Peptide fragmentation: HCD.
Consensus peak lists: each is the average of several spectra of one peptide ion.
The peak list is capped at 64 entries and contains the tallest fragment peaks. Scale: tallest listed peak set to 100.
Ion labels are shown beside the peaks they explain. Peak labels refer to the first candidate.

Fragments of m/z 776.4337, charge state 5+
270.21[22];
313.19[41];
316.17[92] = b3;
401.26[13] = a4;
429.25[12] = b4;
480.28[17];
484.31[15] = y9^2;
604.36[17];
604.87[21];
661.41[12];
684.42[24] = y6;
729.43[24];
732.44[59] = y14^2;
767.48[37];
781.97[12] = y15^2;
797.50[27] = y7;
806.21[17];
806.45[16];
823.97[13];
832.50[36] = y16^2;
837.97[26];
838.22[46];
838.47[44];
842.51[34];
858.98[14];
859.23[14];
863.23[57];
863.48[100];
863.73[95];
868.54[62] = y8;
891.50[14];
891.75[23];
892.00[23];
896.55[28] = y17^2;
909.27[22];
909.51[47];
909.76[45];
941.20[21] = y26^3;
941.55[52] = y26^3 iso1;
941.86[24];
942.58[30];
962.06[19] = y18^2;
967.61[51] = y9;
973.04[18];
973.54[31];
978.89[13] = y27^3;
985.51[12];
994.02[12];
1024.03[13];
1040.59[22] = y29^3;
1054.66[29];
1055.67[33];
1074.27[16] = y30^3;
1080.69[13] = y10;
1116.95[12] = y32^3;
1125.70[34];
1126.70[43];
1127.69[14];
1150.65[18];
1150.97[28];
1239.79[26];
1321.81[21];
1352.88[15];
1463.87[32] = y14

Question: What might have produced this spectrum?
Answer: MIAITGATGQLGHYVIESLMKTVPASQIVAIVRNPAK
Confidence: 99%

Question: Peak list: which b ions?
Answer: b3 and b4.

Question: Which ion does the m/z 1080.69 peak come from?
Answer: The peak at m/z 1080.69 is y10: the last 10 residues (IVAIVRNPAK), charge 1+.